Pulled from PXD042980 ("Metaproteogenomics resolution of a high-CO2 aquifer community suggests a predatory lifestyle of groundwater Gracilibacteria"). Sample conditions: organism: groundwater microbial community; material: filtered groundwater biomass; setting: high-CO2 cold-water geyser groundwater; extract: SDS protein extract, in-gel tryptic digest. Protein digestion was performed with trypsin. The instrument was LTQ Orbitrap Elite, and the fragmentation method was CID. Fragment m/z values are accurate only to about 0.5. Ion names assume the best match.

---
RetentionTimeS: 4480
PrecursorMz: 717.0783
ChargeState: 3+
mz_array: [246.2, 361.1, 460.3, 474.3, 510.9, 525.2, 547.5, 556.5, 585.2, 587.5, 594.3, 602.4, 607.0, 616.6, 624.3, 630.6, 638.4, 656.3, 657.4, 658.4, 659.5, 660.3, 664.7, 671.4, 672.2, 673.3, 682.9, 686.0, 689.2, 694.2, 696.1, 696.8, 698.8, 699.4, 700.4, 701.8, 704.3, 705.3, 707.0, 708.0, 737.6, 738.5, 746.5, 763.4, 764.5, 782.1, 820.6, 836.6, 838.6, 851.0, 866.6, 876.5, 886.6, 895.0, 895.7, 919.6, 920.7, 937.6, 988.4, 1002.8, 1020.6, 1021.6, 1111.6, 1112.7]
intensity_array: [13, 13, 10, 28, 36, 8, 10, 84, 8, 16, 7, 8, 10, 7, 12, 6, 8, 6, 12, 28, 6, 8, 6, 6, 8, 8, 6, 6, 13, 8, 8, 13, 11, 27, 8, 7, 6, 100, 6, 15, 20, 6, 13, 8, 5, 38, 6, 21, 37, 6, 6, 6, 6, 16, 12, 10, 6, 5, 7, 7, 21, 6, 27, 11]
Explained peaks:
246.2	y2
361.1	y3
460.3	b10-H2O^2
474.3	y4
510.9	b11-H2O^2
547.5	y10-H2O^2
556.5	y10^2
587.5	y5
607.0	y11^2
638.4	b7
657.4	y12^2
658.4	y6
659.5	y6 M+1
707.0	y13^2
737.6	b8 or b15-H2O^2
746.5	b15^2
782.1	b16^2
836.6	b9
838.6	b17^2
886.6	y8
895.0	b18^2
919.6	b10-H2O
937.6	b10
1020.6	b11-H2O
1021.6	b11-H2O M+1
1111.6	y10
1112.7	y10 M+1
Peptide: VPLTGAVVVTTPQDIALLDAR
P(correct): 0.65
Close rivals: VPVTGAVIVTTPQDIALIDAR (0.10); VPVTGAVIVTTPQDIALLDAR (0.10)